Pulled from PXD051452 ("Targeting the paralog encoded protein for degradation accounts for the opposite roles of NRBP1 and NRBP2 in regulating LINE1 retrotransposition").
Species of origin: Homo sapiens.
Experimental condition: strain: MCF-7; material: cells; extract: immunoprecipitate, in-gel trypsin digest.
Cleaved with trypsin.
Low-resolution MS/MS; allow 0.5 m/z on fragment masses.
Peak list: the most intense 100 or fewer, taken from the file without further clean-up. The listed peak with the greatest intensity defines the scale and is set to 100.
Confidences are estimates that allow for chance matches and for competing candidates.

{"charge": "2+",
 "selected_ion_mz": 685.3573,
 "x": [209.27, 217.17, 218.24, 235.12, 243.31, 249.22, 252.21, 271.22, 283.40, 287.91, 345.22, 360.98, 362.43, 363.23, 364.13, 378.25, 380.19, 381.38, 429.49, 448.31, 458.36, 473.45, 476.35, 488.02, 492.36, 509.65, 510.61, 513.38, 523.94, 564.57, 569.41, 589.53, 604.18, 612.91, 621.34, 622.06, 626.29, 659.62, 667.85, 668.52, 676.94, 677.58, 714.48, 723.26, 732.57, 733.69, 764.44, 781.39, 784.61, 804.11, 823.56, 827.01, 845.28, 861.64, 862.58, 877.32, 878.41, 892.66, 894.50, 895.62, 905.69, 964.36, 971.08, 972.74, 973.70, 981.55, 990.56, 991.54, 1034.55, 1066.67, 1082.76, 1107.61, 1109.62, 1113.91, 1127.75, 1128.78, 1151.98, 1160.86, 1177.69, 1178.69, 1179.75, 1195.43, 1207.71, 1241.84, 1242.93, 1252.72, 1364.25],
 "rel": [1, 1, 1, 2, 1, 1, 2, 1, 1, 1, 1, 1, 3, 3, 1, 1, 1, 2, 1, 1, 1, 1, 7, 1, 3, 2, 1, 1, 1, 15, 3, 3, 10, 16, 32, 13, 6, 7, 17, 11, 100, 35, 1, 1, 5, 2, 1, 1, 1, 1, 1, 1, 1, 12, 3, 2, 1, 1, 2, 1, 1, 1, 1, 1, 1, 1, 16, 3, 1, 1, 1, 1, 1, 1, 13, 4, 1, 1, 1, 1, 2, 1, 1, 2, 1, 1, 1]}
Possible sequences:
* KNHEEE(+14.02)ISTLR [very likely, 85%]
* KNHEE(+14.02)EISTLR [long shot, 5%]
PTMs: methylation on E6; Calculated monoisotopic mass: 1368.6997 Da; Precursor error: +0.2 ppm; Share of listed intensity explained: 34%; Bond coverage: 7 of 10; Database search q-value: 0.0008; Source protein: Keratin, type I cytoskeletal 19 (KRT19, P08727); Organism: Homo sapiens; Order not shown by the fragments: S8-R11
Fragment annotation under the best match: b3-H2O = 362.43, b3-NH3 = 363.23, b3-NH3 13C = 364.13, y4 = 476.35, b4-NH3 = 492.36, y9++ = 564.57, y5 = 589.53, y10++ or b5-NH3 = 621.34, y6 = 732.57, y6 13C = 733.69, y7 = 861.64, y7 13C = 862.58, b7 = 894.50, b7 13C = 895.62, y8 = 990.56, y8 13C = 991.54, y9 = 1127.75, y9 13C = 1128.78, y10 = 1241.84, y10 13C = 1242.93